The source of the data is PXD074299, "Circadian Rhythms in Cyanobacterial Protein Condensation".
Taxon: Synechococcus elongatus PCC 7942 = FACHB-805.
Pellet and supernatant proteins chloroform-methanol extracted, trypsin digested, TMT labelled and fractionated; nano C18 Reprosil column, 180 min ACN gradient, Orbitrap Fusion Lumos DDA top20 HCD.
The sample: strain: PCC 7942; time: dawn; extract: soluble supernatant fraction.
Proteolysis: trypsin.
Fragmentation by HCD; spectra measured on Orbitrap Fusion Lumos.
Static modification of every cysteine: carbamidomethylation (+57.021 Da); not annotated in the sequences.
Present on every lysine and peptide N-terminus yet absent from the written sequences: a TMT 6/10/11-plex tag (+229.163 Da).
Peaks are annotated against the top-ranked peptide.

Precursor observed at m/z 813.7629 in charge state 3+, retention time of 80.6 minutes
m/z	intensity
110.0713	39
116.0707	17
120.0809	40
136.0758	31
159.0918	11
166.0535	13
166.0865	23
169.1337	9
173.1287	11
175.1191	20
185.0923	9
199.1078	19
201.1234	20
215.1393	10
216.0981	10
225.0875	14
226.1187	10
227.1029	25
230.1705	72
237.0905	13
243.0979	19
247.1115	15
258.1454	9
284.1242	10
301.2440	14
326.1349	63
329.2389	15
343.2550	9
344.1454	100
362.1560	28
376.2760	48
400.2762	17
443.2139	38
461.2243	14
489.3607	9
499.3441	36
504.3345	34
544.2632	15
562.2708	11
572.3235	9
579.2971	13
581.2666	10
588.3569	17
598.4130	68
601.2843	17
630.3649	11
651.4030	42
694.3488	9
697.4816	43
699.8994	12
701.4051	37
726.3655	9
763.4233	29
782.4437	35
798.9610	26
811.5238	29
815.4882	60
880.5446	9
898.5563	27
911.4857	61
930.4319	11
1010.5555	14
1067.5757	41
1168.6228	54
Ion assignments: [(166.0535, "y1 +M[Oxidation]"), (237.0905, "y2 +A"), (930.4319, "y9"), (400.2762, "b2 +GI"), (499.3441, "b3 +V"), (598.4130, "b4 +V"), (697.4816, "b5 +V"), (811.5238, "b6 +N"), (898.5563, "b7 +S"), (880.5446, "b7-H2O"), (110.0713, "immonium H"), (230.1705, "intact tag")]
Putative peptide: GIVVVNSPEGNTIAAAEHTLAM[Oxidation]
Assignment confidence: 0.85
Competing matches: anything else (0.15)
Modified residues: oxidation on M22
Elemental formula: C102[13C]4H176N27[15N]O35S
Theoretical neutral mass: 2438.2678 Da
Error: -0.4 ppm
Matched intensity: 23%
Bond coverage: 9 of 21
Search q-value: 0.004
From protein: D-3-phosphoglycerate dehydrogenase (Synpcc7942_1501, Q31N38)
Location: 103-124
Precursor neutral mass: 2438.267 Da
Order not shown by the fragments: G1-I2, P8-I13, A14-L20